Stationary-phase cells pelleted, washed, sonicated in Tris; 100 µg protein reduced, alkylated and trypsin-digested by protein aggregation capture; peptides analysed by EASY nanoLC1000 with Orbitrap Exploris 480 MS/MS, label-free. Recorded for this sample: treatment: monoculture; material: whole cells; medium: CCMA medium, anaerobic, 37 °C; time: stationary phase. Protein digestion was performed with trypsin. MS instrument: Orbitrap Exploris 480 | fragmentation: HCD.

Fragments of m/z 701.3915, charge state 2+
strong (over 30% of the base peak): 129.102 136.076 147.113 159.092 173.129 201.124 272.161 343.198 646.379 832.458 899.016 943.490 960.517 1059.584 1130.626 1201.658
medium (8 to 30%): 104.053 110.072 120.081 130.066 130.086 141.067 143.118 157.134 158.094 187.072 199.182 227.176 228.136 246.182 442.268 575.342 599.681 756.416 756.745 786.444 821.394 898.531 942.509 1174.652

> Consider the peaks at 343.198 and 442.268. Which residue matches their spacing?
The observed gap, 99.070, agrees with the residue mass of valine (V), 99.068.

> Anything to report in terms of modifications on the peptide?
No, nothing to report.

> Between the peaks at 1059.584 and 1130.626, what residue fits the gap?
The separation is 71.042, consistent with alanine (A) at residue mass 71.037.

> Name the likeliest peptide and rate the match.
{"SLAAVQWASEIVK": "firm"}

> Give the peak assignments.
y1 at 147.11, y2 at 246.18, y5 at 575.34, y6 at 646.38, y7 at 832.46, y8 at 960.52, y9 at 1059.58, y10 at 1130.63, y11 at 1201.66, b2 at 201.12, b3 at 272.16, b4 at 343.20, b5 at 442.27, y1-H2O at 129.10, y1-NH3 at 130.09, y8-H2O at 942.51, y8-NH3 at 943.49, a2 at 173.13, int(VQ) at 228.14, imm(W) at 159.09

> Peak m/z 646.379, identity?
The ion y6 gives the peak at m/z 646.379; it corresponds to the last 6 residues (ASEIVK), charge 1+.